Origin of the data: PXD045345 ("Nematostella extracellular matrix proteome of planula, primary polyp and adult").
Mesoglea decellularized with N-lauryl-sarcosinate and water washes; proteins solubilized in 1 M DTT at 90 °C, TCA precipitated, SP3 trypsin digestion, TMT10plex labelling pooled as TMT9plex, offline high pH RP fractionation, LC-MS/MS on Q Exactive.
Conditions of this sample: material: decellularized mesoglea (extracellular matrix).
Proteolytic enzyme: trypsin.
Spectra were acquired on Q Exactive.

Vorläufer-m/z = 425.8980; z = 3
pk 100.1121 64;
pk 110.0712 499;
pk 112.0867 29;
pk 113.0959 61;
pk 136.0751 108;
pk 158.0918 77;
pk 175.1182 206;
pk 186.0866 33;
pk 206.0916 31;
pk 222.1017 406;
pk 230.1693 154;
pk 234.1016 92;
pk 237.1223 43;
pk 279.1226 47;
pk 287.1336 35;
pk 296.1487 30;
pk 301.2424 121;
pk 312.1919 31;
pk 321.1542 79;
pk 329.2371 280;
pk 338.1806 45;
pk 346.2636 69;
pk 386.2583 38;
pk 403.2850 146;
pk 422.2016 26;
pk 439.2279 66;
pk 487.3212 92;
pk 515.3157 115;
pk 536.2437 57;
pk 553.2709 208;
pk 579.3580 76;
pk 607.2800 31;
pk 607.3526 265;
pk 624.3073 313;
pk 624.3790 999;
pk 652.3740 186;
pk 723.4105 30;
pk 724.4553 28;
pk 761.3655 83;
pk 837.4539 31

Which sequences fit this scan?
1. (+229.16)-VWHANTYR (99%)

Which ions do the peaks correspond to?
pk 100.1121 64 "?";
pk 110.0712 499 "Imm-H";
pk 112.0867 29 "Imm-R-NH3";
pk 113.0959 61 "?";
pk 136.0751 108 "Imm-Y";
pk 158.0918 77 "y1-NH3";
pk 175.1182 206 "y1";
pk 186.0866 33 "AN internal";
pk 206.0916 31 "?";
pk 222.1017 406 "?";
pk 230.1693 154 "tag ion";
pk 234.1016 92 "?";
pk 237.1223 43 "?";
pk 279.1226 47 "?";
pk 287.1336 35 "ANT internal";
pk 296.1487 30 "?";
pk 301.2424 121 "a1";
pk 312.1919 31 "?";
pk 321.1542 79 "y2-NH3";
pk 329.2371 280 "b1";
pk 338.1806 45 "y2";
pk 346.2636 69 "?";
pk 386.2583 38 "?";
pk 403.2850 146 "?";
pk 422.2016 26 "y3-NH3";
pk 439.2279 66 "y3";
pk 487.3212 92 "a2";
pk 515.3157 115 "b2";
pk 536.2437 57 "y4-NH3";
pk 553.2709 208 "y4";
pk 579.3580 76 "?";
pk 607.2800 31 "y5-NH3";
pk 607.3526 265 "?";
pk 624.3073 313 "y5";
pk 624.3790 999 "a3";
pk 652.3740 186 "b3";
pk 723.4105 30 "b4";
pk 724.4553 28 "?";
pk 761.3655 83 "y6";
pk 837.4539 31 "b5"